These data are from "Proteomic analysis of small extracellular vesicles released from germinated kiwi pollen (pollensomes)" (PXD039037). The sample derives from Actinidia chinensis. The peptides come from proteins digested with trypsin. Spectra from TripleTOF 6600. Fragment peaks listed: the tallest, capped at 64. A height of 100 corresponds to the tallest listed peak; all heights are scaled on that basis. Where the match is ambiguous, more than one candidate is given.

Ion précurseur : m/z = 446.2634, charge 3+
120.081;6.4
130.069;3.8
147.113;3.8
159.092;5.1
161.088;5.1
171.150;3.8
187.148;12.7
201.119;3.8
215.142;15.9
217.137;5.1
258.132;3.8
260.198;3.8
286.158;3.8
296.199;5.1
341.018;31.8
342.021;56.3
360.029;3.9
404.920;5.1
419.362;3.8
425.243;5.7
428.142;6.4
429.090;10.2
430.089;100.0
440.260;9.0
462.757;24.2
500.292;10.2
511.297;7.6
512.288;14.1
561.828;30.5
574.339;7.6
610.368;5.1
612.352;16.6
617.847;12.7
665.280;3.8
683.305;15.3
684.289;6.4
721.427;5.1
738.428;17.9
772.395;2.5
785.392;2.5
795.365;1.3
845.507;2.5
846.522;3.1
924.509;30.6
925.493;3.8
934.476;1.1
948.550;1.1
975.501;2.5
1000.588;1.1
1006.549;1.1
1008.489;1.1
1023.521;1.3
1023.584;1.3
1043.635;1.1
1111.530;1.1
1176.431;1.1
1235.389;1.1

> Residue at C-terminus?
Lysine, i.e. K.

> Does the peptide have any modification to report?
No, nothing to report.

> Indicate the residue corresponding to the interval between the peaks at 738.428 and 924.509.
Spacing 186.081 -> tryptophan (W), residue mass 186.079.

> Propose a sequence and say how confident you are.
LTVVWGAVNHLK (high)

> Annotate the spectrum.
147.113 = y1, 260.198 = y2, 511.297 = y4, 610.368 = y5, 738.428 = y7, 924.509 = y8, 462.757 = y8^2, 1023.584 = y9, 512.288 = y9^2, 561.828 = y10^2, 612.352 = y11^2, 215.142 = b2, 1006.549 = y9-NH3, 296.199 = b3-H2O, 187.148 = a2, 440.260 = precursor-H2O^3, 159.092 = imm W

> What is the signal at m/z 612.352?
The peak at m/z 612.352 is assigned to y11^2, which represents the last 11 residues (TVVWGAVNHLK), charge 2+.

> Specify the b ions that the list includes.
b2.

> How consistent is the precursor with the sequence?
The calculated m/z equals 446.2627; accordingly, the error equals +1.5 ppm.